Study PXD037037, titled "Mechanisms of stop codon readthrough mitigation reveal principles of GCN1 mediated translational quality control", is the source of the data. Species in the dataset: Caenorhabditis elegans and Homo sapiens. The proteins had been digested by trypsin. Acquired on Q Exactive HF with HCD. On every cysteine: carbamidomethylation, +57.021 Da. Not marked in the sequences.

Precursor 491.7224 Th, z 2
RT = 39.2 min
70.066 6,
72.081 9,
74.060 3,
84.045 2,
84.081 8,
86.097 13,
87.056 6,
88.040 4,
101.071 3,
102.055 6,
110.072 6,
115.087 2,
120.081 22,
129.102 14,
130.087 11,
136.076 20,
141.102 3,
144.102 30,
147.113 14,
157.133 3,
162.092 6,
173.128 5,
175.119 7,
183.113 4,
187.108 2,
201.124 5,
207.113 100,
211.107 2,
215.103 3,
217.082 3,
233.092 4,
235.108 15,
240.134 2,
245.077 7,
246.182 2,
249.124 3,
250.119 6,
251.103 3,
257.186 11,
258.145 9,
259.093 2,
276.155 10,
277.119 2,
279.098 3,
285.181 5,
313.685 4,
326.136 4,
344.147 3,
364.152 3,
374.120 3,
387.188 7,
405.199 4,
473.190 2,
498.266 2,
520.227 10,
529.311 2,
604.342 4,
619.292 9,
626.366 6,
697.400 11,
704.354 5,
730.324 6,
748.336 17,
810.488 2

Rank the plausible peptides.
SFEVDEEK (secure)

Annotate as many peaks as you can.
{"207.113": "a_2", "120.081": "immonium F", "748.336": "y_6", "235.108": "b_2", "129.102": "y_1-H2O", "147.113": "y_1", "130.087": "y_1-NH3", "520.227": "y_4", "276.155": "y_2", "619.292": "y_5", "72.081": "immonium V", "258.145": "y_2-H2O", "84.081": "immonium K-NH3", "245.077": "internal DE", "387.188": "y_3-H2O", "102.055": "immonium E", "730.324": "y_6-H2O", "405.199": "y_3", "326.136": "internal EVD-H2O", "88.040": "immonium D", "249.124": "internal FE-CO", "374.120": "internal DEE", "217.082": "internal DE-CO", "344.147": "internal EVD", "364.152": "b_3", "215.103": "internal VD", "84.045": "immonium E-H2O", "473.190": "internal EVDE", "277.119": "internal FE", "259.093": "internal EE", "187.108": "internal VD-CO"}

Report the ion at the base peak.
Assignment for m/z 207.113: a_2, i.e. the first 2 residues (SF), charge 1+, minus CO.

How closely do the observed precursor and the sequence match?
The theoretical m/z is 491.7218, which gives an error of +1.2 ppm.

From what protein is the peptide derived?
Small ribosomal subunit protein eS6 (rps-6, Q9NEN6, Caenorhabditis elegans), residues 15 to 22.

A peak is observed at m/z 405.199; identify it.
Identity of m/z 405.199: y_3 - the last 3 residues (EEK), charge 1+.